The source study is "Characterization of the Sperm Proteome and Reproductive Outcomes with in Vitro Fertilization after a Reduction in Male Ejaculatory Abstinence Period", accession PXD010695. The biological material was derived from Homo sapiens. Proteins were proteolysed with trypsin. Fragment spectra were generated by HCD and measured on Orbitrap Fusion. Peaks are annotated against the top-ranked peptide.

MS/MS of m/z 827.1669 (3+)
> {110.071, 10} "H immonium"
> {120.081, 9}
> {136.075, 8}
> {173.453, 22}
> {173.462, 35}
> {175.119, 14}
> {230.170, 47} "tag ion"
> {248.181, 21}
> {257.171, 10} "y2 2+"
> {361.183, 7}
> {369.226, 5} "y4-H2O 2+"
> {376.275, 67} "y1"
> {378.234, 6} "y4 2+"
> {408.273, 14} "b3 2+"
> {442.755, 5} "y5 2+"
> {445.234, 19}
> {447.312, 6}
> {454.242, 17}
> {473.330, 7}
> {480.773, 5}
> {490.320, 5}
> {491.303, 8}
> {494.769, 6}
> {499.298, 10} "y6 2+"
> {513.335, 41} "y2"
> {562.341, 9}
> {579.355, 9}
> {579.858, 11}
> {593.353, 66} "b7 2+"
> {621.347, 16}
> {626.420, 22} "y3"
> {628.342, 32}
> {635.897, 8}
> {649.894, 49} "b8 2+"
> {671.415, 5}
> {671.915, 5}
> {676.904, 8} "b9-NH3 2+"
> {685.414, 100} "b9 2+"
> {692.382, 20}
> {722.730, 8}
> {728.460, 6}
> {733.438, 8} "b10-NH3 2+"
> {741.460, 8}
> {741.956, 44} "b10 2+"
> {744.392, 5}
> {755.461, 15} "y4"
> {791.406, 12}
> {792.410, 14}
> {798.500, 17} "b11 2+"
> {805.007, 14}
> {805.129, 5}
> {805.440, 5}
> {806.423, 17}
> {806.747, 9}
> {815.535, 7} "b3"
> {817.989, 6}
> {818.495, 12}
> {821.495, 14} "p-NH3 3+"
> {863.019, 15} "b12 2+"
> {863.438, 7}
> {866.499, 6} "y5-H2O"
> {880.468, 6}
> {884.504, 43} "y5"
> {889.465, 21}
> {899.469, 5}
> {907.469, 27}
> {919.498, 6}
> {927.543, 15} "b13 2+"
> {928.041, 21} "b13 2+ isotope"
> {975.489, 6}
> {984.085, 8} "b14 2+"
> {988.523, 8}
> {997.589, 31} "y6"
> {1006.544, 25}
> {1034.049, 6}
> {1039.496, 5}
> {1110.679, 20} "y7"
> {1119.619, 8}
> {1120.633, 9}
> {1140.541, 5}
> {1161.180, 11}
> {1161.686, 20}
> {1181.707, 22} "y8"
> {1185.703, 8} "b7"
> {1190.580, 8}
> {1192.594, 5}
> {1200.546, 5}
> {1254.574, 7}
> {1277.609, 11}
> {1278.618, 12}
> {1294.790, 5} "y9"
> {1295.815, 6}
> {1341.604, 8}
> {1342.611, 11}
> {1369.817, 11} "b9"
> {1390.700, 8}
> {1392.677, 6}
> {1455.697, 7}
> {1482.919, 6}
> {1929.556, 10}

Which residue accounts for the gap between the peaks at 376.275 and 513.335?
Delta = 137.060; match: histidine (H) (residue mass 137.059).

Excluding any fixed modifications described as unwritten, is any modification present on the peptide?
Yep: a TMT 6/10/11-plex tag on the N-terminus, a TMT 6/10/11-plex tag on K1 and a TMT 6/10/11-plex tag on K16.

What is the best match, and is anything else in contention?
[TMT6plex]-K[TMT6plex]LDAGNQLALIEELHK[TMT6plex] - 0.99

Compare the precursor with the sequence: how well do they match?
Taking 827.1666 as the calculated m/z, the error equals +0.4 ppm.

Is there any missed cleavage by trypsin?
1, after K1.

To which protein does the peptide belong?
Stalled ribosome sensor GCN1 (GCN1, Q92616), residues 2222 to 2237.